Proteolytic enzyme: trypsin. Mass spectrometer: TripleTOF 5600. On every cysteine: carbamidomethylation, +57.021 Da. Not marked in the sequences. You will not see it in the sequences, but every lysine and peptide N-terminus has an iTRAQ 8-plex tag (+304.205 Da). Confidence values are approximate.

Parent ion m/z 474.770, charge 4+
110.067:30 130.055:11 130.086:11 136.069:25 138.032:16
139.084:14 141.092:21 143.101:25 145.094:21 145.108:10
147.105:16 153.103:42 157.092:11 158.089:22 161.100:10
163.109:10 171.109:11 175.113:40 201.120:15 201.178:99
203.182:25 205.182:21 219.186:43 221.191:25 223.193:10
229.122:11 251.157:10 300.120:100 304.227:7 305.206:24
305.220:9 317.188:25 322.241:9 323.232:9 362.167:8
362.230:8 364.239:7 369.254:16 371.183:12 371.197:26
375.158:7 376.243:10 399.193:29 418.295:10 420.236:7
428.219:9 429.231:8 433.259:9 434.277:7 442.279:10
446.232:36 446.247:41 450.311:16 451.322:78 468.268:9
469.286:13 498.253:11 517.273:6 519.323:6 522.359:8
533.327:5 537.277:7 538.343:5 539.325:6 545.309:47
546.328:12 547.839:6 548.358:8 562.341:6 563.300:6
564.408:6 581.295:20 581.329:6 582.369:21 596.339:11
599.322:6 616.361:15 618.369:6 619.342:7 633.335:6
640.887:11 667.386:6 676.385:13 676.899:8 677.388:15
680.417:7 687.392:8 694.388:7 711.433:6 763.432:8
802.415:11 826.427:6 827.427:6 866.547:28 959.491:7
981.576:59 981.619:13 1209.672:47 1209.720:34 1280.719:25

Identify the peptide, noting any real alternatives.
KEDIDAAVEAAR
Confidence: 0.99

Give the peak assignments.
  158.089 y1-NH3
  317.188 y3
  369.254 b1++
  428.219 y4-H2O
  446.232 y4
  539.325 b4-NH3++
  545.309 y5
  547.839 b4++
  596.339 b5-H2O++
  599.322 y6-NH3
  667.386 b7-H2O++
  676.385 b7++
  687.392 y7
  802.415 y8
  866.547 b2
  981.576 b3
  1209.672 b5
  1280.719 b6

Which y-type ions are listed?
y3, y4, y5, y7 and y8.

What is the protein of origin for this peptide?
Aldehyde dehydrogenase 1 (Ahy_B05g074906, A0A444Z013), residues 55 to 66.

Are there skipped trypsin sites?
Cleavage was missed after K1, for a total of 1.